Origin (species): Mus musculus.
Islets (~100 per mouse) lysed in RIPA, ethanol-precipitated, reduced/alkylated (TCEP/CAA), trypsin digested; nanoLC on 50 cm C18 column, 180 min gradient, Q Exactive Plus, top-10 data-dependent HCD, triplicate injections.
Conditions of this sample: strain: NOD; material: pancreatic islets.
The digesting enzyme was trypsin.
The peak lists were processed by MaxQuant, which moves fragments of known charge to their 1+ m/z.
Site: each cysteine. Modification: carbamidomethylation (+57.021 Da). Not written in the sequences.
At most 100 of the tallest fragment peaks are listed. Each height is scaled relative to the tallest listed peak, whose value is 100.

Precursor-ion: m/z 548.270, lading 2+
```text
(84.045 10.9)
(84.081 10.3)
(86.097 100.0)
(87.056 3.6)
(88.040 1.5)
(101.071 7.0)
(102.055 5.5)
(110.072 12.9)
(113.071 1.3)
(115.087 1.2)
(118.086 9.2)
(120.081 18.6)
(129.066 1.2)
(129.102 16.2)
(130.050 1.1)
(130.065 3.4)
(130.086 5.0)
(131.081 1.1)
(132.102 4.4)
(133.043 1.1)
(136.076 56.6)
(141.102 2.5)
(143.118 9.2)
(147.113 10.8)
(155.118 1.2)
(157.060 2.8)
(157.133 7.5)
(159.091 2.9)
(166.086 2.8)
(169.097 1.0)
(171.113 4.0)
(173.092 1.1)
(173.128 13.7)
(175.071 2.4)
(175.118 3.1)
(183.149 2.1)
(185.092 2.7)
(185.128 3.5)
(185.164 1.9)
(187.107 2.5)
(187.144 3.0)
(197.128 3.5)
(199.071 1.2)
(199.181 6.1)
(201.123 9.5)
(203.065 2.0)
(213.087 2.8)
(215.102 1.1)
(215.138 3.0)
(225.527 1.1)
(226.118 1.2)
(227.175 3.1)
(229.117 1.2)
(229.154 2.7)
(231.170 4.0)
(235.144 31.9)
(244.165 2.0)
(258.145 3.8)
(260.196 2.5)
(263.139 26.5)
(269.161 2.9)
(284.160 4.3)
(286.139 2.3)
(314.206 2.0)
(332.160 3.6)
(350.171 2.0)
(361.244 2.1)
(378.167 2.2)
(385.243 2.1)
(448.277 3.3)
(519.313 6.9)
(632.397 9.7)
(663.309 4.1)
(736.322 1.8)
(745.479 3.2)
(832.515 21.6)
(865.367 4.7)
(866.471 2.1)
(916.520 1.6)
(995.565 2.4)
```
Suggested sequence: none found